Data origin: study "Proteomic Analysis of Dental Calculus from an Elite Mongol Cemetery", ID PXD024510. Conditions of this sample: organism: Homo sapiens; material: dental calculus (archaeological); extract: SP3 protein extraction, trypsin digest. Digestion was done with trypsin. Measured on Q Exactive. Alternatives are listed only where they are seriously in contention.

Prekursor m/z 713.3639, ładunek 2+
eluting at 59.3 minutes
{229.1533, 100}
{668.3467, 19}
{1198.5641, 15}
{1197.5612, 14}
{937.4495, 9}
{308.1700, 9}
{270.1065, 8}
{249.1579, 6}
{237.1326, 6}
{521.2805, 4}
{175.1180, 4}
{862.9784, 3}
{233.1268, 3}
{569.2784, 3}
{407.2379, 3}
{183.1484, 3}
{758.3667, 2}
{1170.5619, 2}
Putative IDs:
1. VHAVNFPGDPYPI [almost certain]
Modified residues: none
Elemental formula: C68H96N16O18
Precursor mass error: +3.1 ppm
Explained intensity: 88%
Cleavages seen: 7 of 12
Measured neutral mass: 1424.713 Da
Order not fixed by the main ion series: V1-H2, P7-D9, P10-Y11, P12-I13
Assignments: 229.15: y2, 758.37: y7, 237.13: b2, 308.17: b3, 407.24: b4, 521.28: b5, 668.35: b6, 937.45: b9, 1197.56: b11, 270.11: internal PGD, 1198.56: b11 isotope